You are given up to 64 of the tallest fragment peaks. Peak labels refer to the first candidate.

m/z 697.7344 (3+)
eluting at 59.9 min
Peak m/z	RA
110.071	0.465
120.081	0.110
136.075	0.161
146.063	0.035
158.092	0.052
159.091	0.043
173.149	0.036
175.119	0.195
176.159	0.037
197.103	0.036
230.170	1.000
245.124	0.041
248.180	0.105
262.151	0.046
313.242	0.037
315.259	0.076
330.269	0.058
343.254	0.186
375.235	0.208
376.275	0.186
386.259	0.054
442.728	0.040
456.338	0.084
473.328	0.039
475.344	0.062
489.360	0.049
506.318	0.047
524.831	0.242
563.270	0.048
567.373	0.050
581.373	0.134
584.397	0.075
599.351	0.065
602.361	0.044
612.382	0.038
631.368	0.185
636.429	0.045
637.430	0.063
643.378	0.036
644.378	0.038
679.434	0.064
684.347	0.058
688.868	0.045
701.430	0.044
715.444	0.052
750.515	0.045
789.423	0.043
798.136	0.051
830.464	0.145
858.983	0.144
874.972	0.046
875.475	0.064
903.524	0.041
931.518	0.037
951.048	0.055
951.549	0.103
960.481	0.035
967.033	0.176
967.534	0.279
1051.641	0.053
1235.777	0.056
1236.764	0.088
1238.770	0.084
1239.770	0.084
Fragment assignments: {"y1": 175.119, "y2": 262.151, "y3": 375.235, "y9 2+": 631.368, "y13 2+": 874.972, "b1": 343.254, "b2": 456.338, "b3": 584.397, "b4": 715.444, "b5": 830.464, "b8 2+": 701.430, "b11 2+": 858.983, "y1-NH3": 158.092, "y2-NH3": 245.124, "b3-NH3": 567.373, "a1": 315.259, "intact tag": 230.170, "y13 2+ 13C": 875.475}
Putative IDs:
* (tmt)-LLQMDLTK(tmt)AEDISR [secure, 99%]
Modified residues: a TMT 6/10/11-plex tag on the N-terminus and a TMT 6/10/11-plex tag on K8
Elemental formula: C85[13C]8H161N21[15N]2O28S
Intensity explained: 42%
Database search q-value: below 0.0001
Protein: 11-beta-hydroxysteroid dehydrogenase type 2 (Hsd11b2, P51661)
Residues: 134-147
Species: Mus musculus
Measured neutral mass: 2090.181 Da
Order not fixed by the main ion series: L6-K8, A9-D11

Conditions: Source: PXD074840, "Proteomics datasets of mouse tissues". Sample species: Mus musculus. Conditions of this sample: strain: C57BL/6N; sex: male and female mixed in TMT set. The protease here was trypsin. MS instrument: Orbitrap Exploris 240 | fragmentation: HCD.